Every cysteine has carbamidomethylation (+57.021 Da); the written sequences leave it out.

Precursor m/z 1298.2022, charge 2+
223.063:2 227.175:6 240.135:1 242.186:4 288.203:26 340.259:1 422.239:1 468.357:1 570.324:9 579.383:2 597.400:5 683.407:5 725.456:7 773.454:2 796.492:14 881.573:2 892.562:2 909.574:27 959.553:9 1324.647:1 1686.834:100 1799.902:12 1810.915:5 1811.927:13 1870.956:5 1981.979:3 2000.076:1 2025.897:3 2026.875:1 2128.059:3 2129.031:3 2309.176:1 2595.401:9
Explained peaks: [(288.203, "y2 +IR"), (773.454, "y7"), (959.553, "y9 +SV"), (1686.834, "y15"), (1799.902, "y16 +I"), (1870.956, "y17 +A"), (2128.059, "y19 +EQ"), (227.175, "b2 +LL"), (340.259, "b3 +L"), (468.357, "b4 +K"), (597.400, "b5 +E"), (725.456, "b6 +Q"), (796.492, "b7 +A"), (909.574, "b8 +I"), (1981.979, "y18-NH3"), (579.383, "b5-H2O"), (2595.401, "prec"), (242.186, "int(LK)")]
Proposed peptides:
1) LLLKEQAIPEAEWDSVGTIVDIR	90%
Modifications: none
Calculated monoisotopic mass: 2594.3956 Da
Mass error: -2.2 ppm
Matched intensity: 82%
Backbone bonds with an ion: 10 of 22
Protein's organism: Nitrososphaera viennensis
Observed mass: 2594.390 Da
Order not fixed by the main ion series: P9-D14, S15-V16, G17-D21, I22-R23

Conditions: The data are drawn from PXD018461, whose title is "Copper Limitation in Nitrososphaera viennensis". Sample source (organism): Nitrososphaera viennensis EN76. Conditions of this sample: strain: EN76; material: cells; treatment: copper limitation (TETA chelator); time: 13 days; extract: TRIzol protein extract. The digestion used trypsin. The instrument in this experiment was Q Exactive Plus. Fragment m/z values are singly charged equivalents where a charge could be assigned, and as recorded otherwise.